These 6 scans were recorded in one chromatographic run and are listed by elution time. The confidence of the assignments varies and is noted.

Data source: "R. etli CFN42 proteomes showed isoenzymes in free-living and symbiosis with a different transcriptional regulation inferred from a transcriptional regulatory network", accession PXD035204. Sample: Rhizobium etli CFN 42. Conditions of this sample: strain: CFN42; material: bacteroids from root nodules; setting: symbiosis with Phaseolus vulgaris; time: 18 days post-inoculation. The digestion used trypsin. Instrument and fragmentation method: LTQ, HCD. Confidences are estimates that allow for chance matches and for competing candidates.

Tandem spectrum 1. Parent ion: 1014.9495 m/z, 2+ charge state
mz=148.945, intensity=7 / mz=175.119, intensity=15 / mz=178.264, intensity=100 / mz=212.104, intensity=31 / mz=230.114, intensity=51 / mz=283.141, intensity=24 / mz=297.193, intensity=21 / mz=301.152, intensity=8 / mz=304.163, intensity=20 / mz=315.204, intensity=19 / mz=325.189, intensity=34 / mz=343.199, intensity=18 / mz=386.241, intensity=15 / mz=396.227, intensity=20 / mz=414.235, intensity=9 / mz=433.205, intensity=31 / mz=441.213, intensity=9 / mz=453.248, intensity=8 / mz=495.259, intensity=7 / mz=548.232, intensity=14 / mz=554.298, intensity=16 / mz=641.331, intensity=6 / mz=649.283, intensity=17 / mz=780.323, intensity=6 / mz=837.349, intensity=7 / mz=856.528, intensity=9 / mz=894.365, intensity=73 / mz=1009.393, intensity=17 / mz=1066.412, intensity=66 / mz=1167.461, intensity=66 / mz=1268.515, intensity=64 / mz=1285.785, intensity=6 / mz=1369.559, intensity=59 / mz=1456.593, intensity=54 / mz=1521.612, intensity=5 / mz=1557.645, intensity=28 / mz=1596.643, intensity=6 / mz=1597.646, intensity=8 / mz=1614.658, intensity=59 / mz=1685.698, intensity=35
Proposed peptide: GATIAGTSTTTGDGGMTDEER selected as M+1 (almost certain, 99%)
Chemical formula: C78H130N24O37S; Share of listed intensity explained: 82%
Ion assignments: 175.119 is y1 | 212.104 is b3-H2O | 230.114 is b3 | 304.163 is y2 | 315.204 is a4 | 325.189 is b4-H2O | 343.199 is b4 | 386.241 is a5 | 396.227 is b5-H2O | 414.235 is b5 | 433.205 is y3 | 453.248 is b6-H2O | 548.232 is y4 | 554.298 is b7-H2O | 641.331 is b8-H2O | 649.283 is y5 | 780.323 is y6 | 837.349 is y7 | 894.365 is y8 | 1009.393 is y9 | 1066.412 is y10 | 1167.461 is y11 | 1268.515 is y12 | 1369.559 is y13 | 1456.593 is y14 | 1557.645 is y15 | 1596.643 is y16-H2O | 1597.646 is y16-NH3 | 1614.658 is y16 | 1685.698 is y17

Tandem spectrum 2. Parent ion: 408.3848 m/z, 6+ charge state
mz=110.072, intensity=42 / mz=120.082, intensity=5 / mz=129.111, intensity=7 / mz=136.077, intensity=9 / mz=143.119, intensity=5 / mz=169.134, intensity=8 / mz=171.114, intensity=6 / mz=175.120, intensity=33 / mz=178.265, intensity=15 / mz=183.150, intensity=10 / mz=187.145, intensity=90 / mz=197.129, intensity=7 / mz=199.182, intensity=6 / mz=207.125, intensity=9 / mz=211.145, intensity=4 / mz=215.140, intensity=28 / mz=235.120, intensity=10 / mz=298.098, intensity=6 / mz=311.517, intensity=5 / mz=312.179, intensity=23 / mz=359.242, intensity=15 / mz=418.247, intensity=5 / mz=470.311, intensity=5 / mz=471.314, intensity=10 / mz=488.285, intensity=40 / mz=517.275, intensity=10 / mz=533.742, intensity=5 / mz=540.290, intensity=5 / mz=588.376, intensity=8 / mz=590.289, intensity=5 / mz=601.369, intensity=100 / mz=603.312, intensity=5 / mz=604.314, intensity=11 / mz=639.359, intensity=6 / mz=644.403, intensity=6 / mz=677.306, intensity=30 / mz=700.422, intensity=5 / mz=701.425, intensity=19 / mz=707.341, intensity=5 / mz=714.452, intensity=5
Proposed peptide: VGPDRENYPHLPHPPVVLDHR selected as M+1 (more likely than not, 80%)
Ion assignments: 110.072 is H immonium | 136.077 is Y immonium | 175.120 is y1 | 311.517 is y8 3+ | 312.179 is y2 | 418.247 is y7 2+ | 540.290 is y4 | 639.359 is y5

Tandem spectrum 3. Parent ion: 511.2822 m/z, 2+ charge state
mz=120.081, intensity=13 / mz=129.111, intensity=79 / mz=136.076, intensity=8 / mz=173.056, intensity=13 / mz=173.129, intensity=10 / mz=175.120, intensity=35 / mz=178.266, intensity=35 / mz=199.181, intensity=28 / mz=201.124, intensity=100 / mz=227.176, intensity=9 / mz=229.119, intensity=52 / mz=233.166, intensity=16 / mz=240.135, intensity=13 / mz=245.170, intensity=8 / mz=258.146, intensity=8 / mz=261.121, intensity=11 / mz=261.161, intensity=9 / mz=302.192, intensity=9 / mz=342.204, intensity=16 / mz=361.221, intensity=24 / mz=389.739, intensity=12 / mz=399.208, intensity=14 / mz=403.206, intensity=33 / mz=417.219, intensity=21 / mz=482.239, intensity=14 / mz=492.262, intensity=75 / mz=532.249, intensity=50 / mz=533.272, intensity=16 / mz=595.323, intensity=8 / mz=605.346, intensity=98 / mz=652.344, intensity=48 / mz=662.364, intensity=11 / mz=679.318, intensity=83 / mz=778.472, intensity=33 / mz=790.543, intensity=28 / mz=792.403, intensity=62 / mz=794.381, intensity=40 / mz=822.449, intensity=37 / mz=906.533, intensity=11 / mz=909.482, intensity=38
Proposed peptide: LLNFADTAR selected as M+1 (about even, 40%)
Ion assignments: 120.081 is F immonium | 175.120 is y1 | 199.181 is a2 | 227.176 is b2 | 533.272 is y5 | 794.381 is y7

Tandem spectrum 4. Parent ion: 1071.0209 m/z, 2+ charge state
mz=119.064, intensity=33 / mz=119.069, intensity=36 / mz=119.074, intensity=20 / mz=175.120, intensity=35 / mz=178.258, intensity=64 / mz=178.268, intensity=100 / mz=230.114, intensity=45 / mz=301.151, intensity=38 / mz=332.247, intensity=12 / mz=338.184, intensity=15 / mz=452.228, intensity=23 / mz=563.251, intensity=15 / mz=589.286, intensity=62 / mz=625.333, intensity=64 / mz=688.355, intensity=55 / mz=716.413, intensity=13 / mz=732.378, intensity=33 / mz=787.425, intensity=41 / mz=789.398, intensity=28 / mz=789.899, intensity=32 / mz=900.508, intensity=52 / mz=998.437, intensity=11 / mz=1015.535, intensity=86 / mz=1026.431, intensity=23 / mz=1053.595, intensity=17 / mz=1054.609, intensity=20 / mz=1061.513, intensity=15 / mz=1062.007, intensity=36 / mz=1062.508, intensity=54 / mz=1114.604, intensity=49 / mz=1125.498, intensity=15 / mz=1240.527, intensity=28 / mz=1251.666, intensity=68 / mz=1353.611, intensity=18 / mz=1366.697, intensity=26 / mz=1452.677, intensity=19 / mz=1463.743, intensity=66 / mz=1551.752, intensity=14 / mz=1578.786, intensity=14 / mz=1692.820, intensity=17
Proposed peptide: SAAAFDNPDHVDIVVHNYR selected as M+1 (almost certain, 99%)
Chemical formula: C94H138N28O30; Share of listed intensity explained: 72%
Ion assignments: 175.120 is y1 | 230.114 is b3 | 301.151 is b4 | 338.184 is y2 | 452.228 is y3 | 563.251 is b6 | 589.286 is y4 | 688.355 is y5 | 732.378 is y12 2+ | 787.425 is y6 | 789.398 is y13 2+ | 789.899 is y13 2+ 13C | 900.508 is y7 | 998.437 is a10 | 1015.535 is y8 | 1026.431 is b10 | 1061.513 is parent-H2O 2+ | 1062.007 is parent-NH3 2+ | 1062.508 is parent-NH3 2+ 13C | 1114.604 is y9 | 1125.498 is b11 | 1240.527 is b12 | 1251.666 is y10 | 1353.611 is b13 | 1366.697 is y11 | 1452.677 is b14 | 1463.743 is y12 | 1551.752 is b15 | 1692.820 is y14

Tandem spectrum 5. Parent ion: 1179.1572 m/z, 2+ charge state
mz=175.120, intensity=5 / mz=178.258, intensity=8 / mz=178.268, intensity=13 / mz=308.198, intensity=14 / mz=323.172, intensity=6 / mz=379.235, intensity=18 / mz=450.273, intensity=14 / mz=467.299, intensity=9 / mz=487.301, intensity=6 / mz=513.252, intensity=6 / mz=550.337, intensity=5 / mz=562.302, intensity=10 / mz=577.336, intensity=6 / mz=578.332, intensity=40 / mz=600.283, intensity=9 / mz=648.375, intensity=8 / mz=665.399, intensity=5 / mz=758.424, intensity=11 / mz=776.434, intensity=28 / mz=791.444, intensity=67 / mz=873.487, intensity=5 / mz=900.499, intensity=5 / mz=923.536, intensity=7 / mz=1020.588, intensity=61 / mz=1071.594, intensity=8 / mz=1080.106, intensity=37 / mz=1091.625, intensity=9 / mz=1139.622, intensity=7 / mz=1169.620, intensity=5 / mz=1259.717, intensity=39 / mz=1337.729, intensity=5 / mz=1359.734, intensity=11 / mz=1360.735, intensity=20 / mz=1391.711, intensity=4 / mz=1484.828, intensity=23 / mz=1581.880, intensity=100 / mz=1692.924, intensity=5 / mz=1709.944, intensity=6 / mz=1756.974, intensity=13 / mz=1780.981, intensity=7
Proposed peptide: PTPPIAAQPPQPAAPPPIEAAGLR (highly likely, 90%)
Chemical formula: C108H173N29O30; Precursor mass error: +4.0 ppm; Share of listed intensity explained: 82%
Ion assignments: 175.120 is y1 | 308.198 is int. PPI | 323.172 is int. QPP | 379.235 is int. PPIA | 450.273 is int. PPIAA | 487.301 is y5 | 562.302 is int. PPQPAA | 577.336 is b6 | 578.332 is int. PPIAAQ | 648.375 is b7 | 758.424 is b8-H2O | 776.434 is b8 | 791.444 is y16 2+ | 873.487 is b9 | 923.536 is y9 | 1020.588 is y10 | 1071.594 is y22-NH3 2+ | 1080.106 is y22 2+ | 1091.625 is y11 | 1259.717 is y13 | 1337.729 is b14 | 1484.828 is y15 | 1581.880 is y16 | 1692.924 is y17-NH3 | 1709.944 is y17 | 1780.981 is y18

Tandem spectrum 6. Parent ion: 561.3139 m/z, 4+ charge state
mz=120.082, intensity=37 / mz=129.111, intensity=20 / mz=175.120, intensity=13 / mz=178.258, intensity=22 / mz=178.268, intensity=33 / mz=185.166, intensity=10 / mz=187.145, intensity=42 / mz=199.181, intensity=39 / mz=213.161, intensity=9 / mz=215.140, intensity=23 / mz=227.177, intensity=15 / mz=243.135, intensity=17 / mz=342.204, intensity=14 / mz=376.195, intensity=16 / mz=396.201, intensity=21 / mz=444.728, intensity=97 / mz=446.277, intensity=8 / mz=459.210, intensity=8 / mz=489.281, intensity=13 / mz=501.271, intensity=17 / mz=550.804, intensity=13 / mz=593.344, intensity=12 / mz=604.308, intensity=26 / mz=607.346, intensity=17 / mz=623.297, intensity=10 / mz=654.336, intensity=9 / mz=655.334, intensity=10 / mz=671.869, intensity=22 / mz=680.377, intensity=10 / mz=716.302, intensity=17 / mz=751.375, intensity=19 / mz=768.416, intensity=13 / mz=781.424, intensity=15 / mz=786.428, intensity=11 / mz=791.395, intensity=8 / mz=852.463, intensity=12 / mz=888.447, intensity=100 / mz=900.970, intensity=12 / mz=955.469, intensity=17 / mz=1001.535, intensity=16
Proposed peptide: LITIEDTLELVIPHENHVR selected as M+1 (almost certain, 99%)
Chemical formula: C100H165N27O31; Share of listed intensity explained: 66%
Ion assignments: 175.120 is y1 | 185.166 is int. LV-CO | 187.145 is int. IT-CO | 199.181 is a2 | 213.161 is int. LV | 215.140 is int. IT | 227.177 is b2 | 243.135 is int. IE | 342.204 is int. ELV | 396.201 is y6 2+ | 444.728 is y7 2+ | 459.210 is int. TIED | 501.271 is y8 2+ | 550.804 is y9 2+ | 607.346 is y10 2+ | 654.336 is y5 | 655.334 is y5 13C | 671.869 is y11 2+ | 768.416 is b7-H2O | 786.428 is b7 | 791.395 is y6 | 888.447 is y7 | 900.970 is y15 2+ | 1001.535 is y8